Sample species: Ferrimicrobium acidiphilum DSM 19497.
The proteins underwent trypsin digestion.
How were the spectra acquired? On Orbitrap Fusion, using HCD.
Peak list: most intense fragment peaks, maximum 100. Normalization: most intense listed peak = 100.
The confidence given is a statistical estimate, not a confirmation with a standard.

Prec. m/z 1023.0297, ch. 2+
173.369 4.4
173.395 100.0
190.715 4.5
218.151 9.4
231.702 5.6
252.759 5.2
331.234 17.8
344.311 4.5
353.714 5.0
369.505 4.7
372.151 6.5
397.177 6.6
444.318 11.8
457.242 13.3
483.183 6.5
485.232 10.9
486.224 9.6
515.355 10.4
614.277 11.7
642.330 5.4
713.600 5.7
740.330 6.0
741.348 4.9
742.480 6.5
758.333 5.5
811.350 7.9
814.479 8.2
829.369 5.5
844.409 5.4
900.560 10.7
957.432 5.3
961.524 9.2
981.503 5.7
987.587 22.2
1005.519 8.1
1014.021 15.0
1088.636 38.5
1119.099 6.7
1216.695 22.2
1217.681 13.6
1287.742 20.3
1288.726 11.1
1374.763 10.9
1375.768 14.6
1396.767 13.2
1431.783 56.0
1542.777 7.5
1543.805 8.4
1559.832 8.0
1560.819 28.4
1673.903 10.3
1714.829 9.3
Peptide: GAQDLQ[+0.9840]GSAQTSSANLAIIAK
Reliability: firm, 98%
Modifications: deamidation on Q6 | Chemical formula: C85H145N25O33 | Mass error: +0.6 ppm | Matched intensity: 61% | Bonds covered: 14 of 20 | Protein's organism: Ferrimicrobium acidiphilum | Neutral mass: 2044.045 Da | Residues the ladder does not order: G1-D4, S13-A14, N15-L16, A20-K21
Marked peaks: 218.151 [y2] | 331.234 [y3] | 444.318 [y4] | 515.355 [y5] | 742.480 [y7] | 900.560 [y9] | 987.587 [y10] | 1088.636 [y11] | 1216.695 [y12] | 1287.742 [y13] | 1374.763 [y14] | 1431.783 [y15] | 1560.819 [y16] | 1673.903 [y17] | 372.151 [b4] | 485.232 [b5] | 614.277 [b6] | 758.333 [b8] | 829.369 [b9] | 957.432 [b10] | 1714.829 [b18] | 1543.805 [y16-NH3] | 740.330 [b8-H2O] | 811.350 [b9-H2O] | 457.242 [a5] | 1014.021 [precursor-H2O++] | 486.224 [int(QDLQ[+0.9840])] | 1375.768 [y14 M+1]